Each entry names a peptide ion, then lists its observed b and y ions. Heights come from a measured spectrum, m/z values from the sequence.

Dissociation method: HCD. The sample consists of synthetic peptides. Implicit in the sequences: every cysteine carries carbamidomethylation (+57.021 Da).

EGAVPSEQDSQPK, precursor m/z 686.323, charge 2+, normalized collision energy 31
147.113 / 32 y1+
187.071 / 66 b2+
244.166 / 66 y2+
258.108 / 434 b3+
357.177 / 90 b4+
459.256 / 40 y4+
508.238 / 451 y9++
557.772 / 43 y10++
831.384 / 36 y7+
918.416 / 62 y8+
1015.469 / 1000 y9+

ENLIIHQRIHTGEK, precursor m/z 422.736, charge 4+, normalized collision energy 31
147.113 / 644 y1+
333.177 / 198 y3+
369.200 / 629 y9+++
406.895 / 747 y10+++
420.738 / 56 y7++
434.225 / 355 y4+
444.590 / 268 y11+++
484.767 / 488 y8++
553.297 / 1000 y9++
571.283 / 83 y5+
609.839 / 685 y10++
666.381 / 187 y11++

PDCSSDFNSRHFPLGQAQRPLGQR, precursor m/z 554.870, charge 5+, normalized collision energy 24
213.087 / 51 b2+
373.118 / 38 b3+
427.751 / 30 y7++
435.176 / 55 b11+++
440.921 / 729 y12+++
463.270 / 115 y8++
484.198 / 257 b12+++
489.944 / 135 y13+++
516.549 / 76 b13+++
527.299 / 112 y9++
554.244 / 288 b14+++
555.810 / 1000 y10++
570.336 / 21 y5+
573.251 / 77 b15+++
612.352 / 208 y11++
616.675 / 37 y16+++
652.260 / 461 b11++
654.689 / 84 y17+++
660.878 / 660 y12++
662.209 / 88 b6+
703.712 / 34 y18+++
725.794 / 373 b12++
742.054 / 36 y19+++
771.065 / 27 y20+++
800.076 / 42 y21+++

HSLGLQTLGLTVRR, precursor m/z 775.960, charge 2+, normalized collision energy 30
175.119 / 1000 y1+
225.098 / 455 b2+
338.182 / 161 b3+
395.204 / 96 b4+
508.288 / 129 b5+
607.372 / 64 y11++
636.346 / 114 b6+
663.914 / 247 y12++
688.904 / 149 b13++
701.442 / 114 y6+
707.430 / 297 y13++
850.478 / 59 b8+
915.573 / 61 y8+
1043.632 / 105 y9+
1213.738 / 136 y11+
1326.822 / 98 y12+
1376.801 / 333 b13+

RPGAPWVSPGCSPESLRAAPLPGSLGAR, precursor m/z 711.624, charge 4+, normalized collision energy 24
175.119 / 3 y1+
240.140 / 8 b5++
254.161 / 6 b2+
303.178 / 6 y3+
329.188 / 106 y7++
333.180 / 39 b6++
382.220 / 32 b4+
382.714 / 100 b7++
416.262 / 2 y4+
426.230 / 239 b8++
434.256 / 16 y9++
474.756 / 14 b9++
479.272 / 8 b5+
503.267 / 17 b10++
531.302 / 33 y16+++
560.313 / 20 y17+++
560.315 / 20 y6+
583.282 / 24 b11++
612.305 / 5 b17+++
613.656 / 6 y18+++
626.798 / 35 b12++
635.984 / 3 b18+++
639.886 / 3 y13++
657.368 / 90 y7+
659.664 / 32 b19+++
665.014 / 667 y20+++
665.352 / 1000 b6+
675.325 / 2 b13++
683.402 / 9 y14++
692.014 / 6 b20+++
694.025 / 237 y21+++
727.048 / 3 y22+++
747.923 / 6 y15++
764.420 / 161 b7+
770.452 / 3 y8+
796.449 / 146 y16++
821.425 / 7 y24+++
839.965 / 62 y17++
851.452 / 244 b8+
867.505 / 23 y9+
919.981 / 30 y18++
948.491 / 46 y19++
948.505 / 46 b9+
988.992 / 22 b19++
997.018 / 225 y20++
1005.526 / 6 b10+
1040.534 / 83 y21++
1090.068 / 5 y22++
1094.060 / 21 b21++
1165.557 / 6 b11+
1252.589 / 7 b12+

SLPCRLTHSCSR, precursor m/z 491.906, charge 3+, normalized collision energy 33
175.119 / 29 y1+
201.123 / 57 b2+
262.151 / 7 y2+
298.176 / 2 b3+
323.640 / 17 y5++
422.182 / 13 y3+
483.253 / 2 b8++
508.756 / 15 y8++
509.214 / 59 y4+
588.772 / 63 y9++
606.784 / 3 b10++
614.308 / 6 b5+
637.298 / 1000 y10++
646.273 / 25 y5+
693.840 / 4 y11++
747.320 / 11 y6+
828.440 / 4 b7+
860.404 / 12 y7+

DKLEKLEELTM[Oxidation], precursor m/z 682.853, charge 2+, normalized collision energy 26
166.053 / 845 y1+
244.129 / 247 b2+
267.101 / 1000 y2+
357.213 / 132 b3+
380.185 / 194 y3+
486.256 / 162 b4+
493.264 / 13 b8++
509.228 / 116 y4+
549.806 / 64 b9++
600.330 / 231 b10++
614.351 / 140 b5+
625.339 / 166 y10++
638.270 / 76 y5+
727.435 / 159 b6+
751.354 / 67 y6+
856.477 / 165 b7+
879.449 / 119 y7+
985.520 / 182 b8+
1008.492 / 177 y8+
1098.604 / 468 b9+
1121.576 / 245 y9+
1199.652 / 301 b10+

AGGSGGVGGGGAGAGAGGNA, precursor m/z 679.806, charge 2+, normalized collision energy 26
129.066 / 77 b2+
186.087 / 256 b3+
204.098 / 793 y2+
261.119 / 277 y3+
273.119 / 299 b4+
318.141 / 655 y4+
330.141 / 105 b5+
387.162 / 180 b6+
389.178 / 232 y5+
446.199 / 789 y6+
486.231 / 1000 b7+
517.237 / 210 y7+
543.252 / 204 b8+
574.258 / 496 y8+
600.274 / 143 b9+
645.295 / 102 y9+
657.295 / 151 b10+
702.317 / 98 y10+
714.317 / 137 b11+
759.338 / 114 y11+
785.354 / 546 b12+
816.359 / 152 y12+
842.375 / 236 b13+
873.381 / 479 y13+
913.412 / 583 b14+
970.434 / 559 b15+
972.449 / 59 y14+
1029.471 / 51 y15+
1041.471 / 638 b16+
1086.492 / 59 y16+
1098.492 / 187 b17+
1155.514 / 267 b18+
1173.524 / 12 y17+

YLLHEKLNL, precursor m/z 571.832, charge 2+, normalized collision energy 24
132.102 / 46 y1+
246.145 / 230 y2+
277.155 / 735 b2+
359.229 / 39 y3+
377.216 / 317 y6++
390.239 / 105 b3+
392.721 / 6 b6++
433.758 / 1000 y7++
449.263 / 60 b7++
487.324 / 110 y4+
490.300 / 270 y8++
506.285 / 347 b8++
527.298 / 157 b4+
616.366 / 303 y5+
656.340 / 105 b5+
753.425 / 639 y6+
784.435 / 118 b6+
866.509 / 470 y7+
897.519 / 245 b7+
979.594 / 20 y8+
1011.562 / 40 b8+